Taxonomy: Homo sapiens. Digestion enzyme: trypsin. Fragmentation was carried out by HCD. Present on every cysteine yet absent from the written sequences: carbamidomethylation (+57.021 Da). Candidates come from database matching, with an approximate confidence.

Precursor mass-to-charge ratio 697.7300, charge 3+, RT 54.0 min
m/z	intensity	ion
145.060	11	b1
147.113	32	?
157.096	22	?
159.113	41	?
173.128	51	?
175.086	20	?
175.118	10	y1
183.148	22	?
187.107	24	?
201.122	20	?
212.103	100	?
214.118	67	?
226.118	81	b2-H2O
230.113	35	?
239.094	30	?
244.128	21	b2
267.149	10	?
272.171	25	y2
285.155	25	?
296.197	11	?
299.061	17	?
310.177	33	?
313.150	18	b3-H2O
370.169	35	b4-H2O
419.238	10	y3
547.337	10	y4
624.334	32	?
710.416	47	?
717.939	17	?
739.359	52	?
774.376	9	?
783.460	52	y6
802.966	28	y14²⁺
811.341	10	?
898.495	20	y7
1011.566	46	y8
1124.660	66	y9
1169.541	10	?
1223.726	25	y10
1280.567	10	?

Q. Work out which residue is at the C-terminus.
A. Arginine, written R.

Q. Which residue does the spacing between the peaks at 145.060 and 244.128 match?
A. The gap is 99.068, which matches valine (V), residue mass 99.068.

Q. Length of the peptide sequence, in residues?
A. 19 amino acid residues.

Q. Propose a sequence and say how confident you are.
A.
#1 [Carbamyl]-TVSGVNGPLVILDHVKFPR, very high

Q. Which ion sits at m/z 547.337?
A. What appears at m/z 547.337 is y4, namely the last 4 residues (KFPR), charge 1+.

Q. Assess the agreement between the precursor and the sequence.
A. The error is +2.2 ppm relative to the theoretical m/z of 697.7285.

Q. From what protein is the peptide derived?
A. V-type proton ATPase subunit B, brain isoform (ATP6V1B2, P21281), residues 49 to 67.